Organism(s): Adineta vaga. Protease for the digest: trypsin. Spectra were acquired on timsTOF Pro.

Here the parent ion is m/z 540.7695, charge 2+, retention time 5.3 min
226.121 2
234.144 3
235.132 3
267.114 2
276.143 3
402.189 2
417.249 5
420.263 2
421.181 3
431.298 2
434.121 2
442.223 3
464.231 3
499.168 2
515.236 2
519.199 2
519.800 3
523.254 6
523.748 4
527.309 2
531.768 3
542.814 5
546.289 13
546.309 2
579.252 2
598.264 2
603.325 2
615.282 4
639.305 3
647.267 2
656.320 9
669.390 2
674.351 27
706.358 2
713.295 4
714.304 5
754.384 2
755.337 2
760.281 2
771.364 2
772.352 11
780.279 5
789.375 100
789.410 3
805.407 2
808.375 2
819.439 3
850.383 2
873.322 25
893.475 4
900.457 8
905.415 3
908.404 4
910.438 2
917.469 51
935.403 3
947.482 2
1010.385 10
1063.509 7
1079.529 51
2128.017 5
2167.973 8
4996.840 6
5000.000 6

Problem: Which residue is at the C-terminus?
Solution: It is arginine (R).

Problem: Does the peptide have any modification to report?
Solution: Negative.

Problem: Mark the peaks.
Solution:
y3: 417.25
precursor-H2O^2: 531.77
y4: 546.29
b5-NH3: 647.27
y5: 674.35
y6-H2O: 771.36
y6-NH3: 772.35
y6: 789.38
y7: 917.47

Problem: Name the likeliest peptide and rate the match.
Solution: YKDQELER
Confidence in the match: high
Likely also present: AHC[Carbamidomethyl]DYMER, charge 2, m/z 541.21; its peaks: y4 598.26, y5 713.30, y6 873.32, y7 1010.39